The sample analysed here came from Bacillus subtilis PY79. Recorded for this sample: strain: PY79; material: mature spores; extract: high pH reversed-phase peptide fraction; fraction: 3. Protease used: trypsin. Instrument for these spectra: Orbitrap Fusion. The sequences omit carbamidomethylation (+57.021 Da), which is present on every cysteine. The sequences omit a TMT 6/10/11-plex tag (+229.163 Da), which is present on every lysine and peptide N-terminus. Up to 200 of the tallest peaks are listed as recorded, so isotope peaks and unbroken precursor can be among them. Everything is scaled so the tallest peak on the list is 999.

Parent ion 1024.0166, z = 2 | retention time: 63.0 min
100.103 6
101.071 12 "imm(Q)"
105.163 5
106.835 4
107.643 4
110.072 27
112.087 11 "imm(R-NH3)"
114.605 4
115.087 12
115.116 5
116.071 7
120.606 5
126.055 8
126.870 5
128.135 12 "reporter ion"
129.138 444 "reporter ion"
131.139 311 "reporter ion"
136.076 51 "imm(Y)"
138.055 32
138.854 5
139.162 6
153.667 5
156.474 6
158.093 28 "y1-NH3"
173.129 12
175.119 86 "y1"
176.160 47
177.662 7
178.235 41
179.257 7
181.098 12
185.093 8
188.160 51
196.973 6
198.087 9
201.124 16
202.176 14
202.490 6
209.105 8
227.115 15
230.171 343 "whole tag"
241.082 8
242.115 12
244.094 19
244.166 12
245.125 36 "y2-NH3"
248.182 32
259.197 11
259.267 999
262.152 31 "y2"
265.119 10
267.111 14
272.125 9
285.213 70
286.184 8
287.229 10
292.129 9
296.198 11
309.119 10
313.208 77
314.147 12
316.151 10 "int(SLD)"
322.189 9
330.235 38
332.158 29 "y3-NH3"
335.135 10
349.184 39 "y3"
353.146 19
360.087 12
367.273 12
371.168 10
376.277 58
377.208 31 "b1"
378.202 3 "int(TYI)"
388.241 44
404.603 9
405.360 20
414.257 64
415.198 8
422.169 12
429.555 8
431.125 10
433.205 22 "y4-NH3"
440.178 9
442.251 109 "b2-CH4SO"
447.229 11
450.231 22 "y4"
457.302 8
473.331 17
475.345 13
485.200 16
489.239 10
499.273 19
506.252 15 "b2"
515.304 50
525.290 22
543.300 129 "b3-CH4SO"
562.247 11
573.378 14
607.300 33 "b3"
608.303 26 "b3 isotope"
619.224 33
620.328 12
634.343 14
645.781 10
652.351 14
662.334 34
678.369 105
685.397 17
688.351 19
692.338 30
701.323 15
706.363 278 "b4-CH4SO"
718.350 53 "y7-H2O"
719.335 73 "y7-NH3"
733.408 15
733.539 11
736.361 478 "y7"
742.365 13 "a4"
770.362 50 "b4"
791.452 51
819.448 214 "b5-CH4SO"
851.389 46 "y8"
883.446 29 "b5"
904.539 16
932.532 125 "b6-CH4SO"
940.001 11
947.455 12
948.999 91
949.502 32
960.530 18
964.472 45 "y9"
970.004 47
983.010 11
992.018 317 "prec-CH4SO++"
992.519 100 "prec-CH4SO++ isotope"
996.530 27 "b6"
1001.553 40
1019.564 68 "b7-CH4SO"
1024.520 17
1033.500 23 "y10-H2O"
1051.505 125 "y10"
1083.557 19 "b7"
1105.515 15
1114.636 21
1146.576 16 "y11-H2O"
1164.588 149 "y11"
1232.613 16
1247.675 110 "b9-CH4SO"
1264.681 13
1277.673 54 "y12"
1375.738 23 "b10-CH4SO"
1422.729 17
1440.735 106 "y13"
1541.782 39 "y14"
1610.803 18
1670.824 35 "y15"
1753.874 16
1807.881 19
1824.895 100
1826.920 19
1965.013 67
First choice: M(+15.99)ETYILSLDQGTTSSR [confident, 99%]
Explained intensity: 58%
Backbone bonds with an ion: 13 of 15
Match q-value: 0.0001
Source protein: Glycerol kinase (glpK, P18157)
Location: 1-16
Protein's organism: Bacillus subtilis